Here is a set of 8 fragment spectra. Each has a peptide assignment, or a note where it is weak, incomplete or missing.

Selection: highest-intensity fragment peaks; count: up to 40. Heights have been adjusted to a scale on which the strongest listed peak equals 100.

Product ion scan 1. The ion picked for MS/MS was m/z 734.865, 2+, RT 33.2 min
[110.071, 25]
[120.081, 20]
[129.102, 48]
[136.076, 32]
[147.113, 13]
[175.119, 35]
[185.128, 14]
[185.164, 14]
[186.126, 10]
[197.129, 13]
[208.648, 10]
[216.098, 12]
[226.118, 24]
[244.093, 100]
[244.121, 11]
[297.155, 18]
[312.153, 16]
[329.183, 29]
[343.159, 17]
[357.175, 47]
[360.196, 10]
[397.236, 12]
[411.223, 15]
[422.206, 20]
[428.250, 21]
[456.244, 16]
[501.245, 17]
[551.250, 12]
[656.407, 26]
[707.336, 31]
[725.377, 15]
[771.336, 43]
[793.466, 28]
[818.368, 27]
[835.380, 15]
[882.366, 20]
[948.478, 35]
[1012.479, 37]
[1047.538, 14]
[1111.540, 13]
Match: GDALVLQGYEM(ox)QK as its M+1 isotope
ID confidence: almost certain, 99%
Modified residues: oxidation on M11
Monoisotopic mass: 1466.7075 Da
Measured neutral mass: 1467.715 Da (M+1 peak)
Ion assignments: 244.093 = b3, 129.102 = y1-18, 357.175 = b4, 771.336 = y6, 1012.479 = y8, 948.478 = y8-64, 136.076 = imm(Y), 707.336 = y6-64, 329.183 = a4, 428.250 = a5, 882.366 = y7-17, 422.206 = y3, 456.244 = b5, 147.113 = y1, 1111.540 = y9, 216.098 = a3, 551.250 = y4

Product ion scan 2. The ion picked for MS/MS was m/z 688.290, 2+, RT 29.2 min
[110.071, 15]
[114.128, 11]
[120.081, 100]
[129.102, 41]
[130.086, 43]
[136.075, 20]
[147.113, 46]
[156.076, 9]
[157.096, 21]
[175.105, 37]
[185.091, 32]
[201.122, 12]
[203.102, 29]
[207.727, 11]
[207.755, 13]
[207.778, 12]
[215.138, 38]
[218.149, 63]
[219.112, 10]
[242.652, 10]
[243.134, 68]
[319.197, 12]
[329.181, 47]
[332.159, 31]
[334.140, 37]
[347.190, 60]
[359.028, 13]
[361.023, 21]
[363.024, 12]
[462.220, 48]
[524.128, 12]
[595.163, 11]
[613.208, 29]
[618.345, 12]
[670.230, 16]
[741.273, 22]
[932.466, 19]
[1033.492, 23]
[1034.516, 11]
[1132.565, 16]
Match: TTFADVAGC(triox)DEAK
ID confidence: highly likely, 90%
Modified residues: trioxidation on C9
Monoisotopic mass: 1374.5609 Da
Measured neutral mass: 1374.565 Da
Ion assignments: 120.081 = imm(F), 218.149 = y2, 347.190 = y3, 462.220 = y4, 329.181 = y3-18, 147.113 = y1, 130.086 = y1-17, 129.102 = y1-18, 175.105 = a2, 334.140 = int(FAD), 185.091 = b2-18, 332.159 = b3-18, 613.208 = y5, 203.102 = b2, 741.273 = y7, 670.230 = y6, 201.122 = y2-17, 219.112 = int(FA)

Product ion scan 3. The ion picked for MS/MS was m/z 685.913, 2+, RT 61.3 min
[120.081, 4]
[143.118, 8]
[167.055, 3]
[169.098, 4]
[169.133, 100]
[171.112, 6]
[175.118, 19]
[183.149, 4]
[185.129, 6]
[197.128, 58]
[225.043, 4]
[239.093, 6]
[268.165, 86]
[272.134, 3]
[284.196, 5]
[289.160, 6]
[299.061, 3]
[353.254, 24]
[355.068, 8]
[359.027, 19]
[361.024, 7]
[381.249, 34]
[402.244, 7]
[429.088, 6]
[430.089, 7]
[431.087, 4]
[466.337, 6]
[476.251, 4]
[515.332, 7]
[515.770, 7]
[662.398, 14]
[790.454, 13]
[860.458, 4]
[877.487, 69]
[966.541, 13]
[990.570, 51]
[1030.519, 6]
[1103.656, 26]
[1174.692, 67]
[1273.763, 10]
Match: PVALLSQFLLNR
ID confidence: almost certain, 99%
Modified residues: none
Monoisotopic mass: 1369.8082 Da
Measured neutral mass: 1369.811 Da
Ion assignments: 169.133 = a2, 268.165 = b3, 877.487 = y7, 1174.692 = y10, 197.128 = b2, 990.570 = y8, 381.249 = b4, 1103.656 = y9, 353.254 = a4, 175.118 = y1, 662.398 = y5, 790.454 = y6, 1273.763 = y11, 143.118 = int(VA-28), 515.332 = y4, 402.244 = y3, 289.160 = y2, 171.112 = int(VA), 185.129 = int(AL), 284.196 = int(VAL), 120.081 = imm(F), 476.251 = int(LSQF), 860.458 = y7-17, 272.134 = y2-17

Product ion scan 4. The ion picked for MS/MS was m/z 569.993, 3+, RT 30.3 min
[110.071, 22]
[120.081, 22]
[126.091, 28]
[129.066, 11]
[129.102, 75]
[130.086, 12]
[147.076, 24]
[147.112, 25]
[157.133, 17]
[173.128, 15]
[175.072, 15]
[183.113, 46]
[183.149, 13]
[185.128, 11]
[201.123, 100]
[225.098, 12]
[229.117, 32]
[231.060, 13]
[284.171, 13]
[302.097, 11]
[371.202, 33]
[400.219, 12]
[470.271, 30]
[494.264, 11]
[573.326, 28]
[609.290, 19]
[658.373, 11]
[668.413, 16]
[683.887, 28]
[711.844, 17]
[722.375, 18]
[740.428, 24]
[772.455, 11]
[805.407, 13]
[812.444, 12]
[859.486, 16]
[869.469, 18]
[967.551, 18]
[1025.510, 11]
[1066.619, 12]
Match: EVLGDKVEK(ac)VVVSHK
ID confidence: highly likely, 85%
Modified residues: acetylation on K9
Monoisotopic mass: 1706.9567 Da
Measured neutral mass: 1706.957 Da
Ion assignments: 201.123 = a2, 129.102 = y1-18, 371.202 = y3, 229.117 = b2, 470.271 = y4, 683.887 = y12^2+, 126.091 = imm(K(ac)-17), 147.112 = y1, 740.428 = y13^2+, 110.071 = imm(H), 967.551 = y8, 668.413 = y6, 284.171 = y2, 1066.619 = y9, 225.098 = int(SH), 400.219 = int(GDKV), 130.086 = y1-17

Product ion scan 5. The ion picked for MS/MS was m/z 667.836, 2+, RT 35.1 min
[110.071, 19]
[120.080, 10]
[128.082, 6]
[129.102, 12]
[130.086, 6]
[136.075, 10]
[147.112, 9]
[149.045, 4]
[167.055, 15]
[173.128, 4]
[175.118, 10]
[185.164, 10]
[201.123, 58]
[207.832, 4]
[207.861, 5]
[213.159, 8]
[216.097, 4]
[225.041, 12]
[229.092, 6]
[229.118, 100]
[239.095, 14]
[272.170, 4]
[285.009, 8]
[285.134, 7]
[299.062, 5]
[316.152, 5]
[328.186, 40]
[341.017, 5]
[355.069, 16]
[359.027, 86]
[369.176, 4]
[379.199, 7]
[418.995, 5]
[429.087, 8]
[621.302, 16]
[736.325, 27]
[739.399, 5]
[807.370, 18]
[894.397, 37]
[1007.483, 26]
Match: DLVLSAN(deam)GANTMK
ID confidence: almost certain, 98%
Modified residues: deamidation on N7
Monoisotopic mass: 1333.6548 Da
Measured neutral mass: 1333.657 Da
Ion assignments: 229.118 = b2, 201.123 = a2, 328.186 = b3, 894.397 = y9, 736.325 = y7, 1007.483 = y10, 807.370 = y8, 621.302 = y6, 129.102 = y1-18, 185.164 = int(LV-28), 147.112 = y1, 213.159 = int(LV), 379.199 = y3, 130.086 = y1-17, 216.097 = int(NT)

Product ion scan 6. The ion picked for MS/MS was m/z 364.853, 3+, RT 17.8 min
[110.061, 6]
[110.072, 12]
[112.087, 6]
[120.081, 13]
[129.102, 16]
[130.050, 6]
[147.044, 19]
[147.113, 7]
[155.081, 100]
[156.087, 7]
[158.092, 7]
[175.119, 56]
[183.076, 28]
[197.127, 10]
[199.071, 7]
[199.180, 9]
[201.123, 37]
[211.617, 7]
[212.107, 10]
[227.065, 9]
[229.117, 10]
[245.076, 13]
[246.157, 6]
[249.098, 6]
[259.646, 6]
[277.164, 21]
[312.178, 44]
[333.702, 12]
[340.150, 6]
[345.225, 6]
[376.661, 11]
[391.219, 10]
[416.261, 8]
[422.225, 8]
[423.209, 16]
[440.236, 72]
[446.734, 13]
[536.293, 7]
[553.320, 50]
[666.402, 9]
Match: EAE(-h2o)DLLQHR
ID confidence: more likely than not, 75%
Alternatives: EAED(-h2o)LLQHR [less likely, 15%]
Measured neutral mass: 1091.537 Da
Ion assignments (first sequence): 440.236 = y3, 175.119 = y1, 553.320 = y4, 312.178 = y2, 201.123 = int(DL-28), 183.076 = b2-18, 277.164 = y4^2+, 423.209 = y3-17, 446.734 = y7^2+, 333.702 = y5^2+, 110.072 = imm(H), 212.107 = y3-17^2+, 391.219 = y6^2+, 229.117 = int(DL), 227.065 = int(E(-h2o)D), 666.402 = y5, 422.225 = y3-18, 199.071 = int(E(-h2o)D-28), 158.092 = y1-17, 536.293 = y4-17, 340.150 = int(E(-h2o)DL), 112.087 = imm(R-17)

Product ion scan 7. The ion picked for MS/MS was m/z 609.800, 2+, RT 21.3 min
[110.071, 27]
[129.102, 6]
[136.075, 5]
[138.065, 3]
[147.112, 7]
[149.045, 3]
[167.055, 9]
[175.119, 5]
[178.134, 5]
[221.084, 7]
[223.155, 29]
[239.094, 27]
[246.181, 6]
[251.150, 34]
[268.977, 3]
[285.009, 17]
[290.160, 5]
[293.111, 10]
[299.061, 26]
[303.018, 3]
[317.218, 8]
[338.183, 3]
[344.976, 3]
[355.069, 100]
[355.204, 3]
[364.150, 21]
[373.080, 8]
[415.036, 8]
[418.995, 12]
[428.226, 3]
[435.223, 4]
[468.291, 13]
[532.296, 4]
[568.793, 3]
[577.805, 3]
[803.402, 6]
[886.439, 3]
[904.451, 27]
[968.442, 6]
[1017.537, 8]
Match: HLTGYDLPM(ox)R
ID confidence: about even, 40%
Measured neutral mass: 1217.585 Da
Ion assignments: 251.150 = b2, 223.155 = a2, 110.071 = imm(H), 904.451 = y8-64, 468.291 = y4-64, 1017.537 = y9-64, 803.402 = y7-64, 968.442 = y8, 175.119 = y1, 136.075 = imm(Y), 532.296 = y4, 435.223 = int(LTGY), 577.805 = prec-64^2+

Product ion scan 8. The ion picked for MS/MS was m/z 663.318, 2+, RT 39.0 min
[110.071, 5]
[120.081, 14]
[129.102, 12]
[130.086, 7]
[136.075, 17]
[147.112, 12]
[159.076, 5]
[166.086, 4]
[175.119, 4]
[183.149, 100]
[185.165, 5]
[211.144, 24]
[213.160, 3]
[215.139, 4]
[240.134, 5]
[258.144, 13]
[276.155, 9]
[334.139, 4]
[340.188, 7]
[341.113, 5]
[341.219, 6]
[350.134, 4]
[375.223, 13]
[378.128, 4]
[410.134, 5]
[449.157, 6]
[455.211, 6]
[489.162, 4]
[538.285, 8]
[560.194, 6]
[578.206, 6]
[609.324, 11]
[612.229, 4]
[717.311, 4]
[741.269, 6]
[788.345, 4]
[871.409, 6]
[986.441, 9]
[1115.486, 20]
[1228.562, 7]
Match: PIEDFDAYVEK
ID confidence: almost certain, 99%
Modified residues: none
Monoisotopic mass: 1324.6187 Da
Measured neutral mass: 1324.621 Da
Ion assignments: 183.149 = a2, 211.144 = b2, 1115.486 = y9, 136.075 = imm(Y), 120.081 = imm(F), 375.223 = y3, 258.144 = y2-18, 129.102 = y1-18, 147.112 = y1, 609.324 = y5, 276.155 = y2, 986.441 = y8, 538.285 = y4, 1228.562 = y10, 130.086 = y1-17, 340.188 = b3, 455.211 = b4, 871.409 = y7, 717.311 = b6, 350.134 = int(DAY), 378.128 = int(DFD), 334.139 = int(FDA), 788.345 = b7

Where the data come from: enzyme=trypsin. Peptides were fragmented with HCD and the spectra were recorded on Q Exactive.